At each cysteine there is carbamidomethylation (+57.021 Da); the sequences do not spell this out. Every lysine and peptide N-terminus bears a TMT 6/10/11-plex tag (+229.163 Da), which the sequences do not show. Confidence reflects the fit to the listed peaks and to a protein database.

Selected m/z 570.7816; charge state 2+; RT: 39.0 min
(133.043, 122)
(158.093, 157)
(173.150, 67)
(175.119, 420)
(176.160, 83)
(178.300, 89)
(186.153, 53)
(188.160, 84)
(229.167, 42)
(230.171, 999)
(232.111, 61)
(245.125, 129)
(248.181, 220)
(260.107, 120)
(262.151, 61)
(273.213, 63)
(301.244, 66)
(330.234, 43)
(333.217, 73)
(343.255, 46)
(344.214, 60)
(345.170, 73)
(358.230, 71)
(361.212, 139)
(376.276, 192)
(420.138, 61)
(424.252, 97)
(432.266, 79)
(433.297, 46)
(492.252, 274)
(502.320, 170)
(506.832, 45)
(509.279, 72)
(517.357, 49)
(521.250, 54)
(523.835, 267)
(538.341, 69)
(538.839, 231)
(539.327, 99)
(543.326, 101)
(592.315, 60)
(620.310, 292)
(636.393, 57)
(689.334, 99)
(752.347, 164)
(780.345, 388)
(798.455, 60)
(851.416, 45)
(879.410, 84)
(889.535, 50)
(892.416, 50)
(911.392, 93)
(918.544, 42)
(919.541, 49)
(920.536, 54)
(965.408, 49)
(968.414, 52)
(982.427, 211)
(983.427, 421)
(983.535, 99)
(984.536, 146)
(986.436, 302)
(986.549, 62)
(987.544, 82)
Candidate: MMQCVSR - 98%
Modified residues: only the fixed ones
Elemental formula: C42[13C]4H82N13[15N]O13S3
Theoretical neutral mass: 1139.5452 Da
Error: +3.0 ppm
Protein: Mitochondrial carrier homolog 1 (Mtch1, Q791T5)
Neutral mass: 1139.549 Da
Residues the ladder does not order: none
Interpreted peaks:
C(cam) immonium: 133.043
y1-NH3: 158.093
y1: 175.119
tag ion: 230.171
y2-NH3: 245.125
y2: 262.151
a1: 333.217
b1: 361.212
int. MQC: 420.138
b2: 492.252
y4: 521.250
a3: 592.315
b3: 620.310
a4: 752.347
b4: 780.345
a5: 851.416
b5: 879.410

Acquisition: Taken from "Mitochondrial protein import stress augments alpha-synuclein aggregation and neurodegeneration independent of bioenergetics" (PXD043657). Derived from Mus musculus. Sample conditions: material: spinal cord, Triton X-100 insoluble fraction; extract: 0.5% Triton X-100 insoluble fraction. The proteins underwent trypsin digestion. Acquired on Orbitrap Fusion Lumos.